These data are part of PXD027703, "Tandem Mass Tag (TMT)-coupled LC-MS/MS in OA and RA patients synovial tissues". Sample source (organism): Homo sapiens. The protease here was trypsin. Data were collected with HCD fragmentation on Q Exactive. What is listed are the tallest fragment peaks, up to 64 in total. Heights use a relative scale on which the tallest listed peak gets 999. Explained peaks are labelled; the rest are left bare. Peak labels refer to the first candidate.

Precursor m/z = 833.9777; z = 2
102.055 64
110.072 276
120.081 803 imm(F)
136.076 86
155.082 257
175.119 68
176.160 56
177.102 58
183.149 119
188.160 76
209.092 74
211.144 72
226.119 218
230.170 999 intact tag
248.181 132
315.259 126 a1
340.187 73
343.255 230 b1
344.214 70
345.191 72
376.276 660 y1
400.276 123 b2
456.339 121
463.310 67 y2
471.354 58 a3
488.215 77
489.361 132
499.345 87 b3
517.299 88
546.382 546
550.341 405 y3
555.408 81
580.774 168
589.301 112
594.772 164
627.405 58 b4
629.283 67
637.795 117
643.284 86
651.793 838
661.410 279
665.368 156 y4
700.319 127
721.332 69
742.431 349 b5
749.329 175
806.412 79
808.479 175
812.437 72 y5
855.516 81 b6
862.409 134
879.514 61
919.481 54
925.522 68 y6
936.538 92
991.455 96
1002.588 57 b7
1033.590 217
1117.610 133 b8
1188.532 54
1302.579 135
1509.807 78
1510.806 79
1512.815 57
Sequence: (+229.16)-LGVQDLFN(+0.98)SSK(+229.16)
Probability correct: 99%
Modified residues: a TMT 6/10/11-plex tag on the N-terminus, deamidation on N8 and a TMT 6/10/11-plex tag on K11; Elemental formula: C69[13C]8H125N15[15N]2O23; Calculated mass: 1665.9343 Da; Mass error: +3.9 ppm; Share of listed intensity explained: 42%; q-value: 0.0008; Species: Homo sapiens; Order not shown by the fragments: none